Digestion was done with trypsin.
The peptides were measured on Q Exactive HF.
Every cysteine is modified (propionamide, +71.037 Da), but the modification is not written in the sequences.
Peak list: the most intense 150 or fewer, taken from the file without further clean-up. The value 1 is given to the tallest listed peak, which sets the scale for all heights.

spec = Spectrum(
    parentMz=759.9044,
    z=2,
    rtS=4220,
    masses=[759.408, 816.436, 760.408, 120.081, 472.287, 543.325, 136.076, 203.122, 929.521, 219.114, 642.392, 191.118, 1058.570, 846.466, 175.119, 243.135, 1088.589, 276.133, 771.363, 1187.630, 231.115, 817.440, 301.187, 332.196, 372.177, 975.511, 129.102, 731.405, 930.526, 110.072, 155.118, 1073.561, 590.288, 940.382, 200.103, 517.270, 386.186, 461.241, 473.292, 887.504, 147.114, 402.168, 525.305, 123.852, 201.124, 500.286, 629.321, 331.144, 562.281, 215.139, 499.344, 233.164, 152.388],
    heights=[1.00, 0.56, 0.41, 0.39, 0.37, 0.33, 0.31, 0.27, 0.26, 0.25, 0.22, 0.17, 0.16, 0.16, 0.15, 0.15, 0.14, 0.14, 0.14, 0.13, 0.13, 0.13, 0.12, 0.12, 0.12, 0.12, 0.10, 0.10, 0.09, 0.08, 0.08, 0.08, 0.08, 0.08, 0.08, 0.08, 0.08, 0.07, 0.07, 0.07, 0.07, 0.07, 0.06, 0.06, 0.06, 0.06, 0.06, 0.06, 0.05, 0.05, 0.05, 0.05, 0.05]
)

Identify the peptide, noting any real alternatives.
AFLEEICVAPSLR - 0.99

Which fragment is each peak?
y(7)	816.436
immonium F	120.081
y(4)	472.287
y(5)	543.325
y(8)	929.521
b(2)	219.114
y(6)	642.392
a(2)	191.118
y(9)	1058.570
y(1)	175.119
internal LE	243.135
y(10)	1187.630
y(7) isotope	817.440
b(3)	332.196
internal LEE	372.177
y(8) isotope	930.526
b(5)	590.288
b(4)	461.241
y(4) isotope	473.292
y(5)-H2O	525.305
internal SL	201.124
internal LE-CO	215.139

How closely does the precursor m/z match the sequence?
Compared with the calculated m/z (759.9029), the error amounts to +2.0 ppm.

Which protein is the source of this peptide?
Indoleamine 2,3-dioxygenase 2 (IDO2, E1BPE1), residues 306 to 318.

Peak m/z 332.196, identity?
That's b(3) at m/z 332.196, in other words the first 3 residues (AFL), charge 1+.